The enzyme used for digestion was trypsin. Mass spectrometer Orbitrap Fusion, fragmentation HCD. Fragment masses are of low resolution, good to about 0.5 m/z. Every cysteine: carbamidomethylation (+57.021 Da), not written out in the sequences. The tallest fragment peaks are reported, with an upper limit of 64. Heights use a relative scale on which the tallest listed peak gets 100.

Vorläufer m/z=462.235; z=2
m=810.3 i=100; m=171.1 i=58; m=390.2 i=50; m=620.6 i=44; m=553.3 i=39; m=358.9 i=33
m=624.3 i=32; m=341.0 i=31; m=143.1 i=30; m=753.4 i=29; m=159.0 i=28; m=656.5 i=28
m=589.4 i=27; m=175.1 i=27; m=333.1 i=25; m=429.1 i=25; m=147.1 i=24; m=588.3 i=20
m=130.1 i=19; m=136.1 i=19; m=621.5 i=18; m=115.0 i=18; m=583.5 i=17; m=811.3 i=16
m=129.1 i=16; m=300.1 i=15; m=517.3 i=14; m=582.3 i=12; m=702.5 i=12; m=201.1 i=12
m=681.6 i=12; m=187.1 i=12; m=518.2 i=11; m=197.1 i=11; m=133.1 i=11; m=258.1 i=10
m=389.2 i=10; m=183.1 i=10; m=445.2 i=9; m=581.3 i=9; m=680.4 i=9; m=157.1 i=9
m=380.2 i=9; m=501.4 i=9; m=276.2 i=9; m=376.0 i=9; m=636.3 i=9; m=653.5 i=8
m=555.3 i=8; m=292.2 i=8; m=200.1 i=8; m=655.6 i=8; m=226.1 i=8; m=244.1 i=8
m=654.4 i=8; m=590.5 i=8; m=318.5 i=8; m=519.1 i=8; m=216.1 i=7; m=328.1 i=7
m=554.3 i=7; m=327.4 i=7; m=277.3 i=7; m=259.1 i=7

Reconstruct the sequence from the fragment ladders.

With a charge of 2+, the precursor at m/z 462.235 amounts to 922.455 Da as a neutral molecule.

y ions: C-terminus first, starting mass water plus a proton (19.018):
y1 147.1: +128.1 = K/Q
y2 333.1: +186.0 = W
y3 390.2: +57.1 = G
y4 553.3: +163.1 = Y
y5 624.3: +71.0 = A
y6 753.4: +129.1 = E
y7 810.3: +56.9 = G
Gap from the last y ion to MH+: 113.2 = L/I

b ladder from the N-terminus, baseline proton = 1.007:
b2 171.1: +170.1 = a gap that may be A + V, or G + L/I (this step gives no order)
b3 300.1: +129.0 = E

Calculated mass 922.455 Da; matched peptide LGEAYGWK. The ladders do not distinguish L from I or K from Q.

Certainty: 0.99
Labelled peaks:
- 147.1: y1 +K
- 333.1: y2 +W
- 390.2: y3 +G
- 553.3: y4 +Y
- 624.3: y5 +A
- 753.4: y6 +E
- 810.3: y7 +G
- 171.1: b2 +LG
- 300.1: b3 +E
- 129.1: y1-18
- 130.1: y1-17
- 143.1: a2
- 136.1: imm(Y)
- 159.0: imm(W)
- 554.3: y4 13C
- 811.3: y7 13C